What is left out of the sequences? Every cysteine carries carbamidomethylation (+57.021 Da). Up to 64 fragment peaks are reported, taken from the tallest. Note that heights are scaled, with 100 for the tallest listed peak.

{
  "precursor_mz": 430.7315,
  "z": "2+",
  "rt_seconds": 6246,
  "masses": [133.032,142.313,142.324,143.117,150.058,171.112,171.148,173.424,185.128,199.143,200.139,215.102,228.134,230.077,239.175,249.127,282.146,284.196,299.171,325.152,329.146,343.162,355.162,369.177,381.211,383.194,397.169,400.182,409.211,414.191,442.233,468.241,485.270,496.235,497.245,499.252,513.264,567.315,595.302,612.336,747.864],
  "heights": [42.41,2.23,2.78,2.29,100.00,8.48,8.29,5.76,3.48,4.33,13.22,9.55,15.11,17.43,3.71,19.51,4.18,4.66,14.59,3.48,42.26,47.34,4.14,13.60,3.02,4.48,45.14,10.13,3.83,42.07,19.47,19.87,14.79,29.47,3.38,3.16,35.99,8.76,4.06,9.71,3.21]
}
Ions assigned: 150.058 y1; 249.127 y2; 215.102 b2; 329.146 b3; 442.233 b4; 513.264 b5; 612.336 b6; 496.235 b5-NH3; 485.270 a5; 143.117 AV-CO internal; 171.112 AV internal; 171.148 VV-CO internal; 185.128 LA internal; 199.143 VV internal; 200.139 NL-CO internal; 228.134 NL internal; 230.077 DN internal; 284.196 LAV internal; 299.171 NLA internal; 343.162 DNL internal
Candidates: {"VDNLAVVM": "99%"}
Mods: none
Theoretical neutral mass: 859.4473 Da
Precursor error: +1.3 ppm
Explained intensity: 64%
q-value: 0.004
Observed mass: 859.448 Da
Order not shown by the fragments: V1-D2

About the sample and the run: The analysed material came from Homo sapiens. Sample conditions: strain: HepG2; material: cell lysate; extract: anti-Flag pull-down; time: 24 h after adenovirus. Cleaved with trypsin. Spectra were acquired by HCD fragmentation; the instrument was Orbitrap Fusion.